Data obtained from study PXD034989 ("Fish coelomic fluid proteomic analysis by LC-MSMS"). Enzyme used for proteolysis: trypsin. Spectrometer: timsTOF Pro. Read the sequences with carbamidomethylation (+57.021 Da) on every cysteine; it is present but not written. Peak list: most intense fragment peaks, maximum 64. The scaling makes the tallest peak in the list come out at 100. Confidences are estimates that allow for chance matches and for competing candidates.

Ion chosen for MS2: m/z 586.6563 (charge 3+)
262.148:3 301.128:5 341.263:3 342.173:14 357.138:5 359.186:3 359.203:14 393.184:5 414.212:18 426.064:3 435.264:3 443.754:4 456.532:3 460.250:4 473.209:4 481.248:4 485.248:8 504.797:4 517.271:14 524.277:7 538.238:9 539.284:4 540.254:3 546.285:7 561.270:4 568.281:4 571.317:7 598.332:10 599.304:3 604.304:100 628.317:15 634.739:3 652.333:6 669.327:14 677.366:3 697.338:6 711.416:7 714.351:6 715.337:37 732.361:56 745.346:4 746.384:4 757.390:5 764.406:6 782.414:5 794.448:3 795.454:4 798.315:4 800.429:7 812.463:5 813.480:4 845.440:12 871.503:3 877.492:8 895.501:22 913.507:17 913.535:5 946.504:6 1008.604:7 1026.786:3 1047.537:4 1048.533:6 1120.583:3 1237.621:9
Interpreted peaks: 262.148 y2; 359.203 y3; 460.250 y4; 517.271 y5; 604.304 y6; 732.361 y7; 845.440 y8; 946.504 y9; 1047.537 y10; 524.277 y10++; 628.317 y12++; 711.416 b6; 812.463 b7; 913.507 b8; 342.173 y3-NH3; 714.351 y7-H2O; 715.337 y7-NH3; 1237.621 y12-H2O; 757.390 y14-H2O++; 794.448 b7-H2O; 895.501 b8-H2O; 504.797 b9-H2O++; 301.128 int YH; 414.212 int IYH; 473.209 int YHAT; 485.248 int IYHA
Proposed sequence: LLIYHATTLQSGTPSR
ID confidence: almost certain
Modified residues: none; Precursor mass error: -0.1 ppm; Matched intensity: 68%; Backbone bonds with an ion: 10 of 15; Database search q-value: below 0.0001; Order taken from the database: L1-Y4, H5-A6, S15-R16